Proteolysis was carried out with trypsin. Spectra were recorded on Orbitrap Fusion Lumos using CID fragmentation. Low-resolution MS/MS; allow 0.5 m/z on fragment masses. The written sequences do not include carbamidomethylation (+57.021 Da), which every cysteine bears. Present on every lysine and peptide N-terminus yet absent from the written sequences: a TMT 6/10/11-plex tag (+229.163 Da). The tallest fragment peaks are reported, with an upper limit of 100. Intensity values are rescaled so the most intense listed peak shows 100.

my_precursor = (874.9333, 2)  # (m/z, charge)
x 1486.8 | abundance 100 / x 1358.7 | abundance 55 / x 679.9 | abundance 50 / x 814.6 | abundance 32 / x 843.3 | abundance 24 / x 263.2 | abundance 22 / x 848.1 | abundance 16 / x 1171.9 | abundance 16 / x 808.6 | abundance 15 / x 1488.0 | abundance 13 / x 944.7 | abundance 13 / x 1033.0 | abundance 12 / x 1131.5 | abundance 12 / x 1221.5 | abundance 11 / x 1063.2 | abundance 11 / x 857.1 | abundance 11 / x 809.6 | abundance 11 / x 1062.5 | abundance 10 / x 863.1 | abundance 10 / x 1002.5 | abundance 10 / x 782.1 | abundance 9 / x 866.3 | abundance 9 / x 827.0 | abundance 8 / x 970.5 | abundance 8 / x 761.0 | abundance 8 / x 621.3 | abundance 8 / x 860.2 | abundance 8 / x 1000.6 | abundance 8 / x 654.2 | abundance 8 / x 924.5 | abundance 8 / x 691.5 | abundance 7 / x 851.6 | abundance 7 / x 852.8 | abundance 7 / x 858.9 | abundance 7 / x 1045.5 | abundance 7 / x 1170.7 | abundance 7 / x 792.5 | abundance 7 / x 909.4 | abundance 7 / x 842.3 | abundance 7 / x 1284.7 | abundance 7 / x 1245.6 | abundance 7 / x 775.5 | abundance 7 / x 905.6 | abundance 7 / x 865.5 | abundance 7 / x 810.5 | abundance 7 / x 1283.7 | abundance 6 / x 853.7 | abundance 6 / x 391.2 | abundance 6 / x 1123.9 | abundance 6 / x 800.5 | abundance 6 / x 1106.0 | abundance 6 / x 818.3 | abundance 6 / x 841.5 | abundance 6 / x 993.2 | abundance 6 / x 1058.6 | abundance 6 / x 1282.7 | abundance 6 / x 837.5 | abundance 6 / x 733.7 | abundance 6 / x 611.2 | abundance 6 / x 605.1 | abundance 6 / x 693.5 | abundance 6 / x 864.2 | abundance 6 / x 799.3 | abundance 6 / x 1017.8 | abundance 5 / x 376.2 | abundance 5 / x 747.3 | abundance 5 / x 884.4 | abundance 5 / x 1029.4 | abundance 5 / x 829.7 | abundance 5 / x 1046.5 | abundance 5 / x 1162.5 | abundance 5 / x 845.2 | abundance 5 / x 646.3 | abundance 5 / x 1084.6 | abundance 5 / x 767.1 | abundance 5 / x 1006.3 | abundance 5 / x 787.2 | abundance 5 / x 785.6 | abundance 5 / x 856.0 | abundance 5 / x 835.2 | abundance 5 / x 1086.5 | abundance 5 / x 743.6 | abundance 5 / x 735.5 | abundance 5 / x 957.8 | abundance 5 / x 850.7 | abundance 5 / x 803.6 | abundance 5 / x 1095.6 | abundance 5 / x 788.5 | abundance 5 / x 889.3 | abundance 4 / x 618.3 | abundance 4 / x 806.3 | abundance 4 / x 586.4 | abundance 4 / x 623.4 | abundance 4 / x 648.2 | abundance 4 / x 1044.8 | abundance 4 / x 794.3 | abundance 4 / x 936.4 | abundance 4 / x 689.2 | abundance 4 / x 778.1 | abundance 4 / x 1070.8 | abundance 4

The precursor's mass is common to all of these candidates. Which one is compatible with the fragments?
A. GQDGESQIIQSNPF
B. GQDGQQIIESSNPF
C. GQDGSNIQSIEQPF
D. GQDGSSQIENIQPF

Answer: D
Matching the b and y ions to the spectrum gives 6 for A, 5 for B, 8 for C and 13 for D.

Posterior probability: 0.99
Fragment matches:
y2+ 263.2
y3+ 391.2
y5+ 618.3
y6+ 747.3
y10+ 1162.5
b7+ 889.3
b8+ 1002.5
b9+ 1131.5
b10+ 1245.6
b11+ 1358.7
b12+ 1486.8
y8-H2O+ 970.5
y9-NH3+ 1058.6
a5+ 646.3